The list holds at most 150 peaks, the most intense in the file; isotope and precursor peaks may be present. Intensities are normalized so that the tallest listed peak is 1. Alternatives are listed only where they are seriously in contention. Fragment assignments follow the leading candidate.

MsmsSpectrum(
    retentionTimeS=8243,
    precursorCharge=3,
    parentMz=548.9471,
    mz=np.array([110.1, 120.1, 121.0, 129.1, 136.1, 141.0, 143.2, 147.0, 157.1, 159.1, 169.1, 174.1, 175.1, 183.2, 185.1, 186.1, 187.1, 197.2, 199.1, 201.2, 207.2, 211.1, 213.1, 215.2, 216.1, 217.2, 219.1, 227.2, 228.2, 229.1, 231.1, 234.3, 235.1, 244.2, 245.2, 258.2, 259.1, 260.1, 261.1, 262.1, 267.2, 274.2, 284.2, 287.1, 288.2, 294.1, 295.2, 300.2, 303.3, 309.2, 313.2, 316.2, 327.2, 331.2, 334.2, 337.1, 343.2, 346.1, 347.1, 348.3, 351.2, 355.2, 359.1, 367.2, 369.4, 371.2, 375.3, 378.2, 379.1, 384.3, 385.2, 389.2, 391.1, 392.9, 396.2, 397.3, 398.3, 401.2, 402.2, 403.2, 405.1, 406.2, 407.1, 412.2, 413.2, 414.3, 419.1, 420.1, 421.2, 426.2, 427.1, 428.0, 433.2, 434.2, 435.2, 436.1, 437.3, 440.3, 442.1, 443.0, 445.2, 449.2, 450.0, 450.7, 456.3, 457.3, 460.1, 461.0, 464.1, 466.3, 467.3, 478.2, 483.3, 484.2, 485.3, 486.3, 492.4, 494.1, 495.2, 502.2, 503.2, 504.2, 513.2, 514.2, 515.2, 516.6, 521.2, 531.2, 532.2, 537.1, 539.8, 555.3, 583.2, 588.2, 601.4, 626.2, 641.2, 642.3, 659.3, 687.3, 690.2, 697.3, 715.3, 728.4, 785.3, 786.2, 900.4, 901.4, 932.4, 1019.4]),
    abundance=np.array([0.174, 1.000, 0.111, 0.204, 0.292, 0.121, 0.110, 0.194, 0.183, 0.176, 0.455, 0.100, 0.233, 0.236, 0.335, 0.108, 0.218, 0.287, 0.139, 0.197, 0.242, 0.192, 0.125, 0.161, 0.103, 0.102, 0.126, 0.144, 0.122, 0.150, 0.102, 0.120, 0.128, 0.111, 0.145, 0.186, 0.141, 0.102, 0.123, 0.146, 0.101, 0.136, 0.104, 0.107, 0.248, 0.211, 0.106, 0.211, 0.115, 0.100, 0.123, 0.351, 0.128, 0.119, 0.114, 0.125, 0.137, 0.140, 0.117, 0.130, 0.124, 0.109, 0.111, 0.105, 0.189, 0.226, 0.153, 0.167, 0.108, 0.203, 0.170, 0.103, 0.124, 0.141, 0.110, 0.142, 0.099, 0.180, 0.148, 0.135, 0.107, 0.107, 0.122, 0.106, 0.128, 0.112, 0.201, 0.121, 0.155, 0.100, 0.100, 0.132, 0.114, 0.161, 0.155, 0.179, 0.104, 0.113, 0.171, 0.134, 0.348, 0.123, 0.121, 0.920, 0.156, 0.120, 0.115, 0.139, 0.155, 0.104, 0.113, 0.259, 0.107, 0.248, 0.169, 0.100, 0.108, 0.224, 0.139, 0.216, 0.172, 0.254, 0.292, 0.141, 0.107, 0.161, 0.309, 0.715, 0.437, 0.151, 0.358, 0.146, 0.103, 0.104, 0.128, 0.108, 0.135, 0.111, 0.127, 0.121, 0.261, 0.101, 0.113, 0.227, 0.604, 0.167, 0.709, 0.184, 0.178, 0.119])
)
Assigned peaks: {"120.1": "F immonium", "129.1": "y1-H2O", "147.0": "y1", "157.1": "a2", "185.1": "b2", "294.1": "y2", "300.2": "b3", "371.2": "b4", "484.2": "b5", "555.3": "b6", "728.4": "y6", "785.3": "y7", "786.2": "y7 13C", "932.4": "y8", "1019.4": "y9"}
ID: LADAIAASFGSFAEFK
Est. probability: 0.99
Precursor mass error: -0.0 ppm; Intensity explained: 16%; Cleavages seen: 11 of 15; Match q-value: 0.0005; Measured neutral mass: 1643.819 Da

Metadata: Sample source (organism): Salmonella phage SPN3US. Cells pelleted, boiled in SDS buffer, separated on 12% SDS-PAGE, each lane cut into six slices, reduced (TCEP), alkylated (iodoacetamide), trypsin digested in gel; HPLC-ESI-MS/MS on Orbitrap Fusion Lumos. Experimental condition: material: cells; medium: M9CA medium with glucose. The protease here was trypsin. Data were collected on Orbitrap Fusion Lumos. Low-resolution MS/MS; allow 0.5 m/z on fragment masses.